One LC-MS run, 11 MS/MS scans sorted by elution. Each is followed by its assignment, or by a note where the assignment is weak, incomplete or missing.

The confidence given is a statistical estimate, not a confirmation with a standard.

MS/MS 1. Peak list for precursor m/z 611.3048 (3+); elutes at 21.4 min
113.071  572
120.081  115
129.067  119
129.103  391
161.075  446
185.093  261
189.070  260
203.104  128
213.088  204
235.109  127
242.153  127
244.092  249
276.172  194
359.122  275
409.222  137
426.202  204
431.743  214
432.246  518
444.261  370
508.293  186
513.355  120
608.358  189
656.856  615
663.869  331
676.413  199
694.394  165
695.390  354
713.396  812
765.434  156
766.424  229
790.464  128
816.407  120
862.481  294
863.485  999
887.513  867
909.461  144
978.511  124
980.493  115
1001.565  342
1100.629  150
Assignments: nothing assigned
Proposed sequence: not identified

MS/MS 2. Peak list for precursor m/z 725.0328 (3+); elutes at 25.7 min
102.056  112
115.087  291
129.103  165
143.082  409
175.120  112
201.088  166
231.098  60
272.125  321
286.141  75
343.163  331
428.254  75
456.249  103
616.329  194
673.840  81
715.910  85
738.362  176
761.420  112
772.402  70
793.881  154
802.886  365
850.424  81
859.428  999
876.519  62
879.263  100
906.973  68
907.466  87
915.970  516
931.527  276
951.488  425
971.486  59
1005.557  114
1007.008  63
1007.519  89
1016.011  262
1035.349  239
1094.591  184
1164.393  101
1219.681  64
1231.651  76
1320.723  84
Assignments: nothing assigned
Proposed sequence: unidentified

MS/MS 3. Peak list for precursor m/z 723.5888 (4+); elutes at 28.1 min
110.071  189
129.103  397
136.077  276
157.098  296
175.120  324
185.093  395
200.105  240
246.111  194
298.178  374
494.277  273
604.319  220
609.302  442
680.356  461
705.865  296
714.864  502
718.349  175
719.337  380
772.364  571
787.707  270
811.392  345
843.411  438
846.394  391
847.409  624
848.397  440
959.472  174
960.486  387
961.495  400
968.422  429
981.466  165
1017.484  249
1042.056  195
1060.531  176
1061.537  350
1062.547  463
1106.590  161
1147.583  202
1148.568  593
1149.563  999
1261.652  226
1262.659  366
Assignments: 175.120 (y1 +R); 494.277 (y4 +TAF); 609.302 (y5 +D); 772.364 (y6 +Y); 843.411 (y7 +A); 981.466 (y19++); 246.111 (b3 +SGT); 1017.484 (b12); 968.422 (b22++); 847.409 (b20-H2O++); 719.337 (p-NH3++++); 200.105 (int AGA); 110.071 (Imm-H); 136.077 (Imm-Y)
Proposed sequence: SGTSQAGAQAASSHTGALAGSDLAYDTAFR + a sodium ion in place of a proton (+21.982 Da) (site open), probability 40%

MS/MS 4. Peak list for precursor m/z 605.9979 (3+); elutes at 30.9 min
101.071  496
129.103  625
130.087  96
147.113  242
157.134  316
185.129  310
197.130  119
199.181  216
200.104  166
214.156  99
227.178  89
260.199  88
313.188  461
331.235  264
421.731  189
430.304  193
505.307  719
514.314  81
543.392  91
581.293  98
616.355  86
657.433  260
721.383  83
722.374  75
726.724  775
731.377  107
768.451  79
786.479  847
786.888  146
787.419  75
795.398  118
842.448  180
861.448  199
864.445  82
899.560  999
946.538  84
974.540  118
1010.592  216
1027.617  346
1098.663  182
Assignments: 147.113 (y1 +K); 616.355 (y6); 842.448 (y8 +PE); 421.731 (y8++); 731.377 (y14++); 795.398 (y15++ +Q); 227.178 (b2 +II); 861.448 (b8); 974.540 (b9 +L); 129.103 (y1-H2O); 130.087 (y1-NH3); 722.374 (y14-H2O++); 786.888 (y15-NH3++); 199.181 (a2); 946.538 (a9); 101.071 (Imm-Q)
Proposed sequence: IIQQAVEGLPEGPIMAK plus a sodium ion in place of a proton (+21.982 Da), site not determined, probability 40%

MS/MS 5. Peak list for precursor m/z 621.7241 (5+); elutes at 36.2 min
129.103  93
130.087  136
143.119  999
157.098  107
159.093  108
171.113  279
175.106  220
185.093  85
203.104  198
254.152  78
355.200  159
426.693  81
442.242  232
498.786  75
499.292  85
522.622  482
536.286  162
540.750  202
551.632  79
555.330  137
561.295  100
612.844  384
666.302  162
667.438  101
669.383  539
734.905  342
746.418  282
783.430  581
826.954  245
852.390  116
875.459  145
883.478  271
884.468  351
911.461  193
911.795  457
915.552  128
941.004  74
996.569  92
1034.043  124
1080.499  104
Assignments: 561.295 (y5); 746.418 (y7 +GK); 883.478 (y8 +H); 442.242 (y8++); 996.569 (y9 +I); 498.786 (y9++); 555.330 (y10++ +I); 612.844 (y11++ +D); 669.383 (y12++ +I); 171.113 (b2 +GI); 254.152 (b3-H2O); 355.200 (b4-H2O); 143.119 (a2); 129.103 (int GV-CO); 157.098 (int GV); 185.093 (int PS); 203.104 (int TT); 159.093 (Imm-W); 499.292 (y9++ iso1)
Proposed sequence: GITTPSGM[+15.9949]HGVWLDSPIIDIIHGKGTVER at M+2, probability 40% or GITTPSGMHGVW[+15.9949]LDSPIIDIIHGKGTVER at M+2, probability 30% or GITTPSGMH[+15.9949]GVWLDSPIIDIIHGKGTVER at M+2, probability 10%

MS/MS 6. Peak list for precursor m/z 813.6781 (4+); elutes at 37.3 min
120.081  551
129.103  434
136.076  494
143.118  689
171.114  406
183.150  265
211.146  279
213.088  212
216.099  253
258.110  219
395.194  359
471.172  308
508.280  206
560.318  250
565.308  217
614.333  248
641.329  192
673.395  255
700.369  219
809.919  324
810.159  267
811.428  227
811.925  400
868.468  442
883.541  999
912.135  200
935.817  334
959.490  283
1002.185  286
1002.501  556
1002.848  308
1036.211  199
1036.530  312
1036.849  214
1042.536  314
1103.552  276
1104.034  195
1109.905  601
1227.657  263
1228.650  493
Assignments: 560.318 (y5); 673.395 (y6 +I); 883.541 (y8 +PL); 171.114 (b2 +GL); 1227.657 (b11); 614.333 (b11++); 811.428 (b15++); 143.118 (a2); 395.194 (int PPAE); 471.172 (int PDEE); 508.280 (int PPAEL); 120.081 (Imm-F); 136.076 (Imm-Y); 811.925 (b15++ iso1); 1228.650 (b11 iso1)
Proposed sequence: GLGKFHPVEYVPPAELPDEEYPLILNTGR at M+1, probability 60%

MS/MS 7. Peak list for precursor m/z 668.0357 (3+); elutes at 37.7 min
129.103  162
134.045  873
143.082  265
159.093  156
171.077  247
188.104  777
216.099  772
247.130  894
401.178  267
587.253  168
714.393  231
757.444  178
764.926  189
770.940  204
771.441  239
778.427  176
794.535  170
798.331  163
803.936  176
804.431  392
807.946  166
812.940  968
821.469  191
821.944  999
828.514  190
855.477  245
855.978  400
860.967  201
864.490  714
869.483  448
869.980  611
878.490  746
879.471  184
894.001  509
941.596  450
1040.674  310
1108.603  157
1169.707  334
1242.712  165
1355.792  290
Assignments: nothing assigned
Proposed sequence: unknown

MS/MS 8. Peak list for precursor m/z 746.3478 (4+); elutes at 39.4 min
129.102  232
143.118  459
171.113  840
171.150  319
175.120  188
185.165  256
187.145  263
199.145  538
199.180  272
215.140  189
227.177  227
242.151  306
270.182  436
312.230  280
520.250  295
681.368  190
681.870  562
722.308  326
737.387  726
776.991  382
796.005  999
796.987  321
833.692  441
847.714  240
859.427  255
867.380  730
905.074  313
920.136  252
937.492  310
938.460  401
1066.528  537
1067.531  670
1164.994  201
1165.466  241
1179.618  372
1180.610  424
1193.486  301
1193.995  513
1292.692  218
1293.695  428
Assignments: 175.120 (y1 +R); 520.250 (y5); 722.308 (y7 +SD); 1193.486 (y24++); 171.113 (b2 +VA); 270.182 (b3 +V); 143.118 (a2); 1193.995 (y24++ iso1)
Proposed sequence: VAVITIGPAGEMLMPAAGVTNNDSDGNSSR + a calcium ion in place of two protons (+37.947 Da) (site open), probability 40%

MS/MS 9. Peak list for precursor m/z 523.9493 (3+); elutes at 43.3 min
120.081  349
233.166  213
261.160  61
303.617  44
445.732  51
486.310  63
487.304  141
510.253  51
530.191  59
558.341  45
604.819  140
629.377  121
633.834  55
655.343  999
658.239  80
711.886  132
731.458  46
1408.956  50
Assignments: 487.304 (y4); 558.341 (y5 +A); 629.377 (y6 +A); 604.819 (y11++); 655.343 (y12++ +T); 711.886 (y13++ +I); 261.160 (b2 +FI); 233.166 (a2); 120.081 (Imm-F)
Proposed sequence: FITSEEVIAALQAR and a sodium ion in place of a proton (+21.982 Da), position not fixed by the fragments, probability 40%

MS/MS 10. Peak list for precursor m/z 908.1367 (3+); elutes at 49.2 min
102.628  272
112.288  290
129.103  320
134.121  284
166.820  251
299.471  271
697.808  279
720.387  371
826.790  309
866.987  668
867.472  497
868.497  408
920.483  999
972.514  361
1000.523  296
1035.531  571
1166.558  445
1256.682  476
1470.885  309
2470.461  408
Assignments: 920.483 (y8); 1035.531 (y9 +D); 1166.558 (y10 +M); 868.497 (b7); 1256.682 (b11); 720.387 (b13-NH3++)
Proposed sequence: RQIVEELMLSGVTVMDPATTFIDR at M+1, probability 55%

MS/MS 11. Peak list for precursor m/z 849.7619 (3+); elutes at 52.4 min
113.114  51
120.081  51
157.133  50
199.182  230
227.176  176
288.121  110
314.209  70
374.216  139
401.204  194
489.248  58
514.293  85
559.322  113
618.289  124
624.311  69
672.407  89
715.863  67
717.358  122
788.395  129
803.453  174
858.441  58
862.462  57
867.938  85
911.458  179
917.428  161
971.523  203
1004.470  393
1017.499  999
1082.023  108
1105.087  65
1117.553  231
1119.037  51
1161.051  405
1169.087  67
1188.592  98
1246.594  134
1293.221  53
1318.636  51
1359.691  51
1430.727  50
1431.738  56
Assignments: nothing assigned
Proposed sequence: unknown

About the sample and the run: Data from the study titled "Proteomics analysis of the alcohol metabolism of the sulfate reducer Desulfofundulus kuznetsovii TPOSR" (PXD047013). Material from Desulfofundulus sp. TPOSR was analysed. The study asks which enzymes a newly isolated thermophilic sulfate reducer uses to oxidise methanol, since its methyl transferase operon is incomplete. Cells were grown with sulfate and methanol, ethanol or lactate as electron donor, in medium with or without cobalt and vitamin B12, and whole-cell proteomes were compared by label-free quantification. Experimental condition: strain: TPOSR (DSM 110707); genome: GCF_011393055.1; material: cells; treatment: lactate (20 mM) as electron donor; time: mid-exponential phase. The enzyme used for digestion was trypsin. Recorded with HCD fragmentation (instrument: Orbitrap Exploris 480).